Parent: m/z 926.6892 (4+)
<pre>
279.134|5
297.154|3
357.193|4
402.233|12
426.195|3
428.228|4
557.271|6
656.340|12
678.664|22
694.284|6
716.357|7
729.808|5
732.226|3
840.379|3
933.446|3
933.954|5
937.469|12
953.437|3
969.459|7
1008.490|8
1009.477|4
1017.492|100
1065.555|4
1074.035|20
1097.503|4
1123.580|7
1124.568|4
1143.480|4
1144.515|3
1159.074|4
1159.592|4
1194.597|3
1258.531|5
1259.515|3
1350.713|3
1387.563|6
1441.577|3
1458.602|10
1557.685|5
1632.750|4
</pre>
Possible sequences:
1) VAWAEVDENEDEAVIPAQEEEGVEKPAETHPTGK (probable, 90%)
Modified residues: none | Monoisotopic mass: 3702.7173 Da | Share of listed intensity explained: 82% | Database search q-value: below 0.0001 | Observed mass: 3702.728 Da
Assigned peaks:
402.233 → y4
937.469 → y9
1065.555 → y10
1194.597 → y11
1350.713 → y13
933.446 → y17²⁺
1017.492 → y19²⁺
678.664 → y19³⁺
1074.035 → y20²⁺
716.357 → y20³⁺
1123.580 → y21²⁺
1159.074 → y22²⁺
357.193 → b3
428.228 → b4
557.271 → b5
656.340 → b6
1143.480 → b10
1258.531 → b11
1387.563 → b12
1458.602 → b13
1557.685 → b14
1008.490 → y19-H2O²⁺
1441.577 → b13-NH3
297.154 → internal PAQ
426.195 → internal PAQE
933.954 → y17²⁺ M+1

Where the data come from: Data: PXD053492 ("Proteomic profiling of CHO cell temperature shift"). This one is from Cricetulus griseus. Sample details: strain: CHO-K1 (monoclonal antibody producing); material: cells; medium: SFM-II; treatment: temperature shift to 31 °C. Protease for the digest: trypsin. Mass spectrometer Orbitrap Eclipse, fragmentation HCD.